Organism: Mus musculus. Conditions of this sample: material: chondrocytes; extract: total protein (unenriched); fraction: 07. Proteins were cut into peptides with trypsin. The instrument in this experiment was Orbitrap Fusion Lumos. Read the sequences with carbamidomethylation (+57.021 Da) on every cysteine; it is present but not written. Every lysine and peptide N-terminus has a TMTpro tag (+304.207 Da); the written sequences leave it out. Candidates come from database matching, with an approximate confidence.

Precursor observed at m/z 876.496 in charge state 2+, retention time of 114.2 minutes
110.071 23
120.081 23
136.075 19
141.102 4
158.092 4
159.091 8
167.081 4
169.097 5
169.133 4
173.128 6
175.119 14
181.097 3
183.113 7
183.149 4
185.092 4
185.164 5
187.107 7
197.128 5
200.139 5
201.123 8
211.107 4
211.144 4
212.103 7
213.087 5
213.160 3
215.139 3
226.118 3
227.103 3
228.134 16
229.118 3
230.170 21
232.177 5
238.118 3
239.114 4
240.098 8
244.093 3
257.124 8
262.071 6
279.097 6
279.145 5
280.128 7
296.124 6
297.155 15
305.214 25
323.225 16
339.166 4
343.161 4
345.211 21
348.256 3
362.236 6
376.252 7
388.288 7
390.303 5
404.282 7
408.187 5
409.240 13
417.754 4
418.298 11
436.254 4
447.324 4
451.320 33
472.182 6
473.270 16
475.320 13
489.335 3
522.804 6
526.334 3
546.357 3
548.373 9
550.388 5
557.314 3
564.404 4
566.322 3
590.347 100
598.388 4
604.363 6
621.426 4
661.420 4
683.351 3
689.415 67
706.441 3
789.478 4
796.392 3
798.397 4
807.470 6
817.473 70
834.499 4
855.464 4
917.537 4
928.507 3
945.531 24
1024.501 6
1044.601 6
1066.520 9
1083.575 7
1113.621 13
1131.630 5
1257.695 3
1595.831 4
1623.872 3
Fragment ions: 296.124 y2 +NY, 362.236 b1 +G, 475.320 b2 +I, 590.347 b3 +D, 689.415 b4 +V, 817.473 b5 +Q, 945.531 b6 +Q, 1044.601 b7 +V, 1131.630 b8 +S, 279.097 y2-NH3, 928.507 b6-NH3, 1113.621 b8-H2O, 447.324 a2, 661.420 a4, 789.478 a5, 917.537 a6, 343.161 internal DVQ, 136.075 imm(Y), 305.214 cleaved tag
Top candidate: GIDVQQVSLVINY
Confidence: 99%
Modified residues: only the fixed ones
Formula: C73[13C]7H131N17[15N]2O24
Calculated mass: 1750.9790 Da
Matched intensity: 41%
Cleavages seen: 9 of 12
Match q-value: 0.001
Peptide ends: one end was not made by the enzyme